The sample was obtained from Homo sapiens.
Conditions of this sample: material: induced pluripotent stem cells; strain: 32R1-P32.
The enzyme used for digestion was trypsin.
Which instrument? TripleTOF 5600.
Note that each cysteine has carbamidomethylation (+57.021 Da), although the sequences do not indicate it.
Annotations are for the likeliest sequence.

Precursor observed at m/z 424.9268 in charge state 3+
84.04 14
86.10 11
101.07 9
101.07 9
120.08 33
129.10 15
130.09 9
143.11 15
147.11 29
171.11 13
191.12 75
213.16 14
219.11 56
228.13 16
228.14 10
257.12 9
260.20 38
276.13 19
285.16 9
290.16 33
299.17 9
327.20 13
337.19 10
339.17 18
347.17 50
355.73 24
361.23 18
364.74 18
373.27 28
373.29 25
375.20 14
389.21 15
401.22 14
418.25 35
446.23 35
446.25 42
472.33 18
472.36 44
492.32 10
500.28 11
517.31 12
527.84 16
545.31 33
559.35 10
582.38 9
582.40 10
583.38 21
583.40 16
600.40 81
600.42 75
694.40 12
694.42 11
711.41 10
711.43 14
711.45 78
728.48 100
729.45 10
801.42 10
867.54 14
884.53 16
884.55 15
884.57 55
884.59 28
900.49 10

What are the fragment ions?
- imm. Q-NH3, 84.04
- imm. L/I, 86.10
- imm. F, 120.08
- y1-H2O, 129.10
- y1-NH3, 130.09
- y1, 147.11
- internal-AV, 171.11
- a2, 191.12
- internal-VL, 213.16
- b2, 219.11
- y2, 260.20
- internal-GVQ, 285.16
- internal-AVGV, 327.20
- y6++, 364.74
- internal-FAVG, 375.20
- b4, 389.21
- b5, 446.23
- y4, 472.36
- y9++, 492.32
- a6, 517.31
- y10++, 527.84
- b6, 545.31
- y5-NH3, 583.38
- y5, 600.40
- y6-NH3, 711.45
- y6, 728.48
- b8, 801.42
- y8-NH3, 867.54
- y8, 884.55
- b9, 900.49

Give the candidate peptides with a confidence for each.
AFAVGVQQVLLK, probability 99%

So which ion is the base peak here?
m/z 728.48 = y6; the last 6 residues (QQVLLK), charge 1+.

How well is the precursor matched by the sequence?
The calculated m/z equals 424.9273; accordingly, the error equals -1.2 ppm.

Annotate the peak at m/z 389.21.
The ion b4 accounts for m/z 389.21: the first 4 residues (AFAV), charge 1+.